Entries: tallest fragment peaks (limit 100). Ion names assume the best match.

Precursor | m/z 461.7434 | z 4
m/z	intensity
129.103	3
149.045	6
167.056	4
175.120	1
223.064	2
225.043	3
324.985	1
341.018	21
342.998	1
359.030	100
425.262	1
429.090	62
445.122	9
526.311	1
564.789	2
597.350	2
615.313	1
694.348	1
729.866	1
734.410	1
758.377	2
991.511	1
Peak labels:
m/z 175.12: y1
m/z 425.26: y3
m/z 526.31: y4
m/z 597.35: y5
m/z 734.41: y6
m/z 991.51: y8
m/z 564.79: y9^2
m/z 615.31: y10^2
m/z 694.35: y12^2
m/z 729.87: y13^2
m/z 758.38: y14^2
Ranking:
- KVTGAGTTHQEHATHLR | 90%
Mods: none; Theoretical neutral mass: 1842.9449 Da; Intensity explained: 7%; Cleavages seen: 11 of 16; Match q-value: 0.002; Protein: Defective in cullin neddylation protein (FUG_LOCUS477400, A0A4E9EHT8); Position in protein: 174-190; Specificity: one end was not made by the enzyme

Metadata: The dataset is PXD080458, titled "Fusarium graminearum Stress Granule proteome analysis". The sample originates from Fusarium graminearum. Conditions of this sample: extract: stress granule-enriched fraction. Digestion: trypsin. The instrument in this experiment was Q Exactive.